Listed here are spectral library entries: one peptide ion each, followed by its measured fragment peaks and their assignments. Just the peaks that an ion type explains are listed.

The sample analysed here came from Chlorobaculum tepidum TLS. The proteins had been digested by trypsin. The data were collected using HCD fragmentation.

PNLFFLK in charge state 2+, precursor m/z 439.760
184.108|0.27 "a2"
200.139|0.17 "int NL-CO"
212.103|1.00 "b2"
228.134|0.36 "int NL"
233.164|0.27 "int LF-CO"
242.186|0.10 "y2-H2O"
260.197|0.48 "y2"
261.160|0.41 "int LF"
267.149|0.22 "int FF-CO"
295.144|0.27 "int FF"
325.187|0.56 "b3"
375.203|0.65 "int NLF"
407.265|0.52 "y3"
408.228|0.25 "int LFF"
444.262|0.14 "a4"
455.229|0.15 "b4-NH3"
472.256|0.17 "b4"
522.272|0.15 "int NLFF"
554.334|0.35 "y4"
591.330|0.10 "a5"
619.323|0.09 "b5"
667.419|0.27 "y5"
764.436|0.15 "y6-NH3"
781.460|0.58 "y6"
Probability correct: 98%